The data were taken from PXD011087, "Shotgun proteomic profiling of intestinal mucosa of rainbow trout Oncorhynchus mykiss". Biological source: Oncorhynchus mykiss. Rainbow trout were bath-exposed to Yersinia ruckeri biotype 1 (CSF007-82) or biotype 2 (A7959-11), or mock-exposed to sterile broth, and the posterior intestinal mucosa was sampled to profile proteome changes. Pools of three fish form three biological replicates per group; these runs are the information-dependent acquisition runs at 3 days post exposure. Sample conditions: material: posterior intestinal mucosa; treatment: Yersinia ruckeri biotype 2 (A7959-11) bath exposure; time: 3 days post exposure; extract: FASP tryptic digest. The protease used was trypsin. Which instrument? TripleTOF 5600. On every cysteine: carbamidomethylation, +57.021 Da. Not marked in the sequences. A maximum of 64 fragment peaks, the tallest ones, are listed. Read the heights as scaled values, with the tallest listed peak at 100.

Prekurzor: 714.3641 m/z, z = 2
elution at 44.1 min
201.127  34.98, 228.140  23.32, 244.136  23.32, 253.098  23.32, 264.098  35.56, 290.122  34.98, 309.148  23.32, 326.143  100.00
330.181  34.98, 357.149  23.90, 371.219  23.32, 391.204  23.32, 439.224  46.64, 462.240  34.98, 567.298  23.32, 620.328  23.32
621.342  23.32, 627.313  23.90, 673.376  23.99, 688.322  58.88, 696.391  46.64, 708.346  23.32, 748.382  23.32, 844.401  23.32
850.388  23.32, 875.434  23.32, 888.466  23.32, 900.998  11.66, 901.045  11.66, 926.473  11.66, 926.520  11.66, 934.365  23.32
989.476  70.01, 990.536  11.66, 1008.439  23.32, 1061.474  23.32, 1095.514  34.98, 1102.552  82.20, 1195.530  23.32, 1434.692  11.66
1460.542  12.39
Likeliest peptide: STHLTVTPEEWK
Probability: 98%
Runners-up: none in contention
PTMs: none | Monoisotopic mass: 1426.7092 Da | Precursor error: +3.1 ppm | Share of listed intensity explained: 39% | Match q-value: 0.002 | Measured neutral mass: 1426.714 Da
Fragment assignments: b3 = 326.14 | b4 = 439.22 | y3 = 462.24 | y10^2 = 620.33 | b6-18 = 621.34 | y5 = 688.32 | y8 = 989.48 | b10 = 1095.51 | y9 = 1102.55